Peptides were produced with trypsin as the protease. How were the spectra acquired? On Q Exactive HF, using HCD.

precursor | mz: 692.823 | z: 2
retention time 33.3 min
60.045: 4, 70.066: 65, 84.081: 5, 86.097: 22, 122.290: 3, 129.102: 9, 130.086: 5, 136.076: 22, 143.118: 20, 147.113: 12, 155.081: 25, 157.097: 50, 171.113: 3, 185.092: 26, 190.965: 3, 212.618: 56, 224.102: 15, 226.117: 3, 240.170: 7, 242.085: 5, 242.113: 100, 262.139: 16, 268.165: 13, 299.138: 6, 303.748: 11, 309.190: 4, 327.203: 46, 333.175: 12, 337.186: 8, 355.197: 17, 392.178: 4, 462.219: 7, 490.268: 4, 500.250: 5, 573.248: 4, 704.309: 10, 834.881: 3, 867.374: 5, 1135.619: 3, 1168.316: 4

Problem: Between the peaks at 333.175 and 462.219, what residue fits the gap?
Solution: The interval measures 129.044 and matches glutamate (E), residue mass 129.043.

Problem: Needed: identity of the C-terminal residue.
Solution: That is lysine (K).

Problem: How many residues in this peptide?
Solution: Residue count: 12.

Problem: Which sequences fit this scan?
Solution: SPGIYYNQEADK, 0.99

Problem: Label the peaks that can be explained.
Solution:
mz,ion
147.11,y1
262.14,y2
333.18,y3
462.22,y4
867.37,y7
185.09,b2
242.11,b3
355.20,b4
129.10,y1-H2O
130.09,y1-NH3
573.25,y5-NH3
224.10,b3-H2O
337.19,b4-H2O
500.25,b5-H2O
60.05,a1
157.10,a2
327.20,a4
143.12,int(GI-CO)
155.08,int(PG)
171.11,int(GI)
268.17,int(PGI)
70.07,Imm-P
84.08,Imm-K-NH3
86.10,Imm-L/I
136.08,Imm-Y

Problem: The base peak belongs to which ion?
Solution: m/z 242.113 is due to b3, that is, the first 3 residues (SPG), charge 1+.

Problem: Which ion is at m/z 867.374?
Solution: For m/z 867.374, the assignment is y7: the last 7 residues (YNQEADK), charge 1+.

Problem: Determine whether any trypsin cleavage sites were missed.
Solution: No missed cleavages.

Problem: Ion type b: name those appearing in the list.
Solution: b2, b3 and b4.